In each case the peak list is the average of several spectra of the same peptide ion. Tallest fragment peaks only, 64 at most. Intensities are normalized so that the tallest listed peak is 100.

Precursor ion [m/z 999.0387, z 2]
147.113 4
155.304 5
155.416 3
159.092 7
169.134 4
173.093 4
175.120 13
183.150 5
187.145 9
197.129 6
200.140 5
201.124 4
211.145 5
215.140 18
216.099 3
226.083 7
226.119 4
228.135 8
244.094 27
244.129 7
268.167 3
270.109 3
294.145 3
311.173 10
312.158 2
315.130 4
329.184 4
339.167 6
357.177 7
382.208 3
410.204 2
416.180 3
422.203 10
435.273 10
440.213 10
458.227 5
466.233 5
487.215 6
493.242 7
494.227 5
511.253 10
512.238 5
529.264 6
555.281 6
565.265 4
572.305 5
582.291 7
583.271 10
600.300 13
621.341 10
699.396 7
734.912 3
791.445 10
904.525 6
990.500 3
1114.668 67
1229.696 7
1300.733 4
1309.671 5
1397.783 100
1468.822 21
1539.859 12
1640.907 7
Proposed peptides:
* ENITAAPADPILGLADLFR: 0.99
Modified residues: none
Theoretical neutral mass: 1996.0629 Da
Matched intensity: 83%
Bonds covered: 13 of 18
Order not shown by the fragments: E1-N2, P10-I11, G13-L14, A15-D16, L17-F18
Annotated peaks: 173.093 = internal-TA; 175.120 = y1+; 183.150 = internal-PI-CO; 187.145 = internal-IT-CO; 197.129 = internal-IT-H2O; 200.140 = internal-NI-CO; 211.145 = internal-PI; 215.140 = internal-IT; 216.099 = a2+; 226.083 = b2-H2O+; 226.119 = internal-TAA-H2O; 228.135 = internal-NI; 244.094 = b2+; 244.129 = internal-TAA; 311.173 = internal-AAPA; 329.184 = a3+; 339.167 = b3-H2O+; 357.177 = b3+; 435.273 = y3+; 440.213 = b4-H2O+; 458.227 = b4+; 511.253 = b5-H2O+; 512.238 = b5-NH3+; 529.264 = b5+; 572.305 = a6+; 582.291 = b6-H2O+; 583.271 = b6-NH3+; 600.300 = b6+; 621.341 = y5+; 699.396 = y13++; 734.912 = y14++; 791.445 = y7+; 904.525 = y8+; 1114.668 = y10+; 1229.696 = y11+; 1300.733 = y12+; 1397.783 = y13+; 1468.822 = y14+; 1539.859 = y15+; 1640.907 = y16+

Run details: Species of origin: Escherichia coli. Spectra were acquired by HCD fragmentation.